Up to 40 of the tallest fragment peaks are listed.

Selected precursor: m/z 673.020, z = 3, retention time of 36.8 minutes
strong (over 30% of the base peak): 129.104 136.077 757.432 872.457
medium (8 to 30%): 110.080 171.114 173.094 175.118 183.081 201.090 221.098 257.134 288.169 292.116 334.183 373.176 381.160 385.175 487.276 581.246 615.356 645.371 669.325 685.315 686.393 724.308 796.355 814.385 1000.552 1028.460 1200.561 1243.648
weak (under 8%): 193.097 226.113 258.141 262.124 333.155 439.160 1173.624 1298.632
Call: KFNAAIEAGDKDAAQAQLR, 0.90
Elemental formula: C86H141N27O29 | Theoretical neutral mass: 2016.0389 Da | Share of listed intensity explained: 25% | Backbone bonds with an ion: 7 of 18 | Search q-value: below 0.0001 | Protein: Small ribosomal subunit protein bS20 (rpsT, Q8NN66) | Location: 34-52 | Neutral mass: 2016.038 Da | Order not fixed by the main ion series: K1-I6, E7-D10, Q15-L18
Marked peaks: y1 at 175.118 | int FNA at 333.155 | y5 at 615.356 | b6 at 645.371 | y6 at 686.393 | y7 at 757.432 | y8 at 872.457 | y9 at 1000.552

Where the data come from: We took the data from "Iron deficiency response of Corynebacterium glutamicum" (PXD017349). The origin of the sample is Corynebacterium glutamicum ATCC 13032. Recorded for this sample: strain: ATCC 13032; genotype: wild type; material: cells; medium: glucose minimal medium; time: late exponential phase; treatment: regular iron; dose: 36 µM iron. The digestion used trypsin. Instrument used: TripleTOF 6600.